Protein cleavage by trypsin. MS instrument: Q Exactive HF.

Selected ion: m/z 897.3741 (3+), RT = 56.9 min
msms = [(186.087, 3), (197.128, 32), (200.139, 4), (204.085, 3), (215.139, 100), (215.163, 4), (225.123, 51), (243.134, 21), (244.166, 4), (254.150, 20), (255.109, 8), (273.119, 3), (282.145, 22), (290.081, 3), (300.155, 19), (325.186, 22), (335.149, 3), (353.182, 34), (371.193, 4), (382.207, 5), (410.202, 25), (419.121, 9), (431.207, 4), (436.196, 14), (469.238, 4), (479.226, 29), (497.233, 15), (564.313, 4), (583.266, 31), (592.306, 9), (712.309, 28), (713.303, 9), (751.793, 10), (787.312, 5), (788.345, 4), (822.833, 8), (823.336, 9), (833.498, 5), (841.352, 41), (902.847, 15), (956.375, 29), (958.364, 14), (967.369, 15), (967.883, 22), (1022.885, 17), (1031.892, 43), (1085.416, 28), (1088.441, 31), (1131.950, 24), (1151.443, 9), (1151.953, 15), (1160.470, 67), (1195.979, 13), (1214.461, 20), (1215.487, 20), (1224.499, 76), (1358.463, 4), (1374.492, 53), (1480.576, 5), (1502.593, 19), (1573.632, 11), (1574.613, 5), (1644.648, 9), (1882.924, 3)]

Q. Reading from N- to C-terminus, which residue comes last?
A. Arginine (R)

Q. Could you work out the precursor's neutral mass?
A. Taking the proton mass 1.00728 off the m/z and then multiplying by 3 gives 2689.100 Da.

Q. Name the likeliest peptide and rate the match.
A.
#1 Q[Deamidated]LGAGSIEEC[Carbamidomethyl]AAKC[Carbamidomethyl]EEDEEFTC[Carbamidomethyl]R (confident)

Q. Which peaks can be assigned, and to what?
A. 335.149 y2 +C[Carbamidomethyl]R, 436.196 y3 +T, 583.266 y4 +F, 712.309 y5 +E, 841.352 y6 +E, 956.375 y7 +D, 1085.416 y8 +E, 1214.461 y9 +E, 1374.492 y10 +C[Carbamidomethyl], 1502.593 y11 +K, 751.793 y11²⁺, 1573.632 y12 +A, 787.312 y12²⁺, 1644.648 y13 +A, 822.833 y13²⁺, 902.847 y14²⁺ +C[Carbamidomethyl], 967.369 y15²⁺ +E, 1031.892 y16²⁺ +E, 1088.441 y17²⁺ +I, 1131.950 y18²⁺ +S, 1160.470 y19²⁺ +G, 1195.979 y20²⁺ +A, 1224.499 y21²⁺ +G, 243.134 b2 +Q[Deamidated]L, 300.155 b3 +G, 371.193 b4 +A, 823.336 y6-H2O, 958.364 y15-H2O²⁺, 1022.885 y16-H2O²⁺, 1151.443 y19-H2O²⁺, 1151.953 y19-NH3²⁺, 1215.487 y21-H2O²⁺, 225.123 b2-H2O, 282.145 b3-H2O, 353.182 b4-H2O, 410.202 b5-H2O, 497.233 b6-H2O, 215.139 a2, 186.087 int(GAG), 200.139 int(AK), 273.119 int(GAGS), 290.081 int(EC[Carbamidomethyl]), 419.121 int(EEC[Carbamidomethyl]), 431.207 int(C[Carbamidomethyl]AAK)

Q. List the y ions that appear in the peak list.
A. y2, y3, y4, y5, y6, y7, y8, y9, y10, y11, y12, y13, y14, y15, y16, y17, y18, y19, y20 and y21.

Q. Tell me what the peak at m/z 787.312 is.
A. The peak at m/z 787.312 belongs to y12²⁺, i.e. the last 12 residues (AKCEEDEEFTCR), charge 2+.

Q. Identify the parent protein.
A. Plasminogen (PLG, P00747), residues 40 to 62.

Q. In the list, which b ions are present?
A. b2, b3 and b4.